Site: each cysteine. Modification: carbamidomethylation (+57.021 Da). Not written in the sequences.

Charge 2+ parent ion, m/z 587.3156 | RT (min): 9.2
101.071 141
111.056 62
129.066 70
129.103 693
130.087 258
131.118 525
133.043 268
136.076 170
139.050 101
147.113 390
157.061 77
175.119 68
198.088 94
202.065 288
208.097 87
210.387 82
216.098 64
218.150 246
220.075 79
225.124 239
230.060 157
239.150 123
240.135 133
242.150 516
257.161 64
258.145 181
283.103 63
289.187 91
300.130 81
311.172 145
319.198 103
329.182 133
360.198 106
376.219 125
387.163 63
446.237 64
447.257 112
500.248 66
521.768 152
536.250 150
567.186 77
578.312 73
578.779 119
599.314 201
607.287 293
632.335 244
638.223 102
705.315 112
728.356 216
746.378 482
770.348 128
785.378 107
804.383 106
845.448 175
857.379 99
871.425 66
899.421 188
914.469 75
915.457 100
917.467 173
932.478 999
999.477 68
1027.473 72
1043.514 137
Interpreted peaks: 147.11 is y1; 218.15 is y2; 319.20 is y3; 447.26 is y4; 632.34 is y6; 746.38 is y7; 845.45 is y8; 932.48 is y9; 242.15 is b2; 329.18 is b3; 599.31 is b6; 129.10 is y1-H2O; 130.09 is y1-NH3; 914.47 is y9-H2O; 915.46 is y9-NH3; 1043.51 is y10-NH3; 521.77 is y10-H2O^2; 225.12 is b2-NH3; 311.17 is b3-H2O; 578.31 is prec-H2O^2; 198.09 is internal QS-H2O; 216.10 is internal QS; 300.13 is internal NGQ; 101.07 is immonium Q
Best candidate: IQSVNGQQTAK (99%)
Calculated monoisotopic mass: 1172.6149 Da; Precursor mass error: +1.4 ppm; Share of listed intensity explained: 53%; Protein match: Uncharacterized protein LOC116298229 (LOC116298229, A0A6P8I3P0); Residues: 150-160; Precursor neutral mass: 1172.617 Da; Termini: one end was not made by the enzyme

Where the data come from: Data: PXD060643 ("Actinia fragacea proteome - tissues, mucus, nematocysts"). The analysed material came from Actinia fragacea. The sample: extract: SDT buffer protein extract, trypsin digest. The proteins had been digested by trypsin. Instrument and fragmentation method: Q Exactive HF, HCD.